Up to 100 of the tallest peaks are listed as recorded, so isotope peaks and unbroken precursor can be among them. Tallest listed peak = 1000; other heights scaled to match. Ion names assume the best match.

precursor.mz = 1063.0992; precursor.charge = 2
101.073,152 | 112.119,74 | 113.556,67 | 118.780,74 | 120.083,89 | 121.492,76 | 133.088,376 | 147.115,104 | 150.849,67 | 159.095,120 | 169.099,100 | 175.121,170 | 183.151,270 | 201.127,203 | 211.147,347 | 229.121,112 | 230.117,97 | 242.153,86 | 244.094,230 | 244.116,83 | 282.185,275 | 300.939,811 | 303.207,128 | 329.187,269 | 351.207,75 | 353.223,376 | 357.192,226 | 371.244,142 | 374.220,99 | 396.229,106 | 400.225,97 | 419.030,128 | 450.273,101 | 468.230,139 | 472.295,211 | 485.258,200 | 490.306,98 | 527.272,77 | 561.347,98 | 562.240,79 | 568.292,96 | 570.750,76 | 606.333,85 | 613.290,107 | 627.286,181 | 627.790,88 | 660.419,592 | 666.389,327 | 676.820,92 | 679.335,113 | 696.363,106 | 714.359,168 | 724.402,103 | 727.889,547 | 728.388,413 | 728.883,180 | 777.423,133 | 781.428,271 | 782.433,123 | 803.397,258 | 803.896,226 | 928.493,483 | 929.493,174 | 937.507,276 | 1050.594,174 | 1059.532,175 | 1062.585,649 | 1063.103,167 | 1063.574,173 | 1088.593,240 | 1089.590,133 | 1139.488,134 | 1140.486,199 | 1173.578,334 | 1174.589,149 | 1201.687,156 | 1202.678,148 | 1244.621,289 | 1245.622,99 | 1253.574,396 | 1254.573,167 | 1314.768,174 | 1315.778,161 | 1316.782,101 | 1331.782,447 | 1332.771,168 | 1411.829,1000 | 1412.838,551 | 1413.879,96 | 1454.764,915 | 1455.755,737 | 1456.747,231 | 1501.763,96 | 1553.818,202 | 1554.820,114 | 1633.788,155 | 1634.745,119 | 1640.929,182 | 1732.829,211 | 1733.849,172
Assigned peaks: 147.115 y(1) +K, 303.207 y(3) +GV, 450.273 y(4) +F, 660.419 y(6) +PL, 1088.593 y(9) +NWQ, 1201.687 y(10) +I, 1314.768 y(11) +I, 1411.829 y(12) +P, 1640.929 y(14) +TQ, 357.192 b(3) +WGL, 485.258 b(4) +Q, 714.359 b(6) +TQ, 468.230 b(4)-17, 568.292 b(5)-18, 696.363 b(6)-18, 159.095 a(1), 400.225 int. GLQT, 101.073 immonium Q, 120.083 immonium F, 1089.590 y(9) 13C, 1315.778 y(11) 13C, 1316.782 y(11) 13C2, 1412.838 y(12) 13C
Likeliest peptide: WGLQTQPIINWQPLFGVK (prob. 0.99)
Mods: none | Molecular formula: C103H153N25O24 | Mass error: +15.0 ppm | Explained intensity: 23% | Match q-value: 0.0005 | Organism: Carnobacterium divergens | Residues whose order the peaks leave open: W1-L3, T5-Q6, N10-Q12, P13-L14, G16-V17

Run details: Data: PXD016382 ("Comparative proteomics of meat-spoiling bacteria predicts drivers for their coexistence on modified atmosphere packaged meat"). Recorded for this sample: material: bacterial cells; medium: meat simulation medium; time: exponential growth phase. The digest was prepared with trypsin. Instrument and fragmentation method: Q Exactive HF-X, HCD.